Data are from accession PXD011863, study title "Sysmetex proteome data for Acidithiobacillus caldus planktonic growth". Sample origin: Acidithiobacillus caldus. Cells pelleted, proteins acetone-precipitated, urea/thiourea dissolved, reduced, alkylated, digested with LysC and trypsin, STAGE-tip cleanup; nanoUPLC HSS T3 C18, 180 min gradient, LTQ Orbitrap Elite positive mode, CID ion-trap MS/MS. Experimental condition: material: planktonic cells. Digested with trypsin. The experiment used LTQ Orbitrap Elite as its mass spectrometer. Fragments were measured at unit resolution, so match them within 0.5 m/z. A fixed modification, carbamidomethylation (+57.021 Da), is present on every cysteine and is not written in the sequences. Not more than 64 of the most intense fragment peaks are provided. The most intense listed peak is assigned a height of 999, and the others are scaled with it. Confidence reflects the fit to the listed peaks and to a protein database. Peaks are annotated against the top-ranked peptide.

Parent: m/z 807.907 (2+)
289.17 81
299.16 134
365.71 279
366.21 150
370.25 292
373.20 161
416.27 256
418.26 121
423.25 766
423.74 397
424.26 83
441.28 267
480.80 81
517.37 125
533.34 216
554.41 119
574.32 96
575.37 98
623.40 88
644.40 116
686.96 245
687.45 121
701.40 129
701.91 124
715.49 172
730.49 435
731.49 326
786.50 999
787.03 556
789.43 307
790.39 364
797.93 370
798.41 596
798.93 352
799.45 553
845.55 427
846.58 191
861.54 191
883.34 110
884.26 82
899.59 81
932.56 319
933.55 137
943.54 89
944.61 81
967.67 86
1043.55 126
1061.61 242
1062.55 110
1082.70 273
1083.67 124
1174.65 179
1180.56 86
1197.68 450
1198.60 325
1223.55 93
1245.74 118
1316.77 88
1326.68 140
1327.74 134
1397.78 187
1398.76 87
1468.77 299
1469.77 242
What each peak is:
mz,ion
289.17,y3
418.26,y4
533.34,y5
861.54,y8
932.56,y9
1061.61,y10
1174.65,y11
1245.74,y12
623.40,y12^2
1316.77,y13
715.49,y14^2
299.16,b3
370.25,b4
441.28,b5
554.41,b6
967.67,b10
1082.70,b11
1197.68,b12
1326.68,b13
1397.78,b14
1468.77,b15
786.50,y7-H2O
1043.55,y10-H2O
423.25,b5-H2O
1180.56,b12-NH3
798.41,precursor-H2O^2
933.55,y9 M+1
1062.55,y10 M+1
1083.67,b11 M+1
1198.60,b12 M+1
1327.74,b13 M+1
1398.76,b14 M+1
1469.77,b15 M+1
Interpretation: (+43.01)-AALAALEAGRDDEAAK
Match probability: 0.80
Competing matches: -
Neutral mass: 1613.799 Da